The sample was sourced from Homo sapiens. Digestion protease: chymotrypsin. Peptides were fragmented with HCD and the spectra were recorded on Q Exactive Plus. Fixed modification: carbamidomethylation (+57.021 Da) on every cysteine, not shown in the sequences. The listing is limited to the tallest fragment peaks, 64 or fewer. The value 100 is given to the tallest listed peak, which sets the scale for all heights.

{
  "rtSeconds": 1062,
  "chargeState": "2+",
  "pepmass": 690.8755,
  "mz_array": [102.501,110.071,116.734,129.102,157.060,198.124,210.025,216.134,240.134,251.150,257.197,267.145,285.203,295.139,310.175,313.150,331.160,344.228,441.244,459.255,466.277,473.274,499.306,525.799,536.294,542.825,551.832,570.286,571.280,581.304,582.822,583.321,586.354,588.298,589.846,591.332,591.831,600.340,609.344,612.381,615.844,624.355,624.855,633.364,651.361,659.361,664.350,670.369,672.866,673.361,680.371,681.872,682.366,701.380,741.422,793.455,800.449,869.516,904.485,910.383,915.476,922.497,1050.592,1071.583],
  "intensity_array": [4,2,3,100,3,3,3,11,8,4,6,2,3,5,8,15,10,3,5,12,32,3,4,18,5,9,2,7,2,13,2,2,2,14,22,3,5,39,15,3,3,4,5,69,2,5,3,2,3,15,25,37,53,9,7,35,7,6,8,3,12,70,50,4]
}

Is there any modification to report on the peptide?
Yes, the following: deamidation on N1.

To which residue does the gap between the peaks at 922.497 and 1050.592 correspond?
The gap amounts to 128.095; the matching residue is lysine (K) at residue mass 128.095.

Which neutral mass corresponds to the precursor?
The calculation (m/z − 1.00728) × 2 returns 1379.736 Da.

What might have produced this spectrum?
N(+0.98)SKKEIVDRKY
Reliability: almost certain
Close rivals: none in contention

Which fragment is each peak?
310.175 → y2
466.277 → y3
581.304 → y4
680.371 → y5
793.455 → y6
922.497 → y7
1050.592 → y8
525.799 → y8^2+
589.846 → y9^2+
633.364 → y10^2+
331.160 → b3
459.255 → b4
588.298 → b5
701.380 → b6
800.449 → b7
915.476 → b8
1071.583 → b9
536.294 → b9^2+
600.340 → b10^2+
904.485 → y7-18
624.355 → y10-18^2+
624.855 → y10-17^2+
313.150 → b3-18
441.244 → b4-18
570.286 → b5-18
591.332 → b10-18^2+
591.831 → b10-17^2+
681.872 → p-18^2+
682.366 → p-17^2+
198.124 → internal-SK-18
216.134 → internal-SK
257.197 → internal-KK
285.203 → internal-RK
344.228 → internal-SKK
473.274 → internal-SKKE

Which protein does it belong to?
Myelin-associated oligodendrocyte basic protein (MOBP, Q13875), residues 34 to 44.

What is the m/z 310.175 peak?
m/z 310.175 = y2; the last 2 residues (KY), charge 1+.

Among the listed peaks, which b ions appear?
b3, b4, b5, b6, b7, b8, b9 and b10.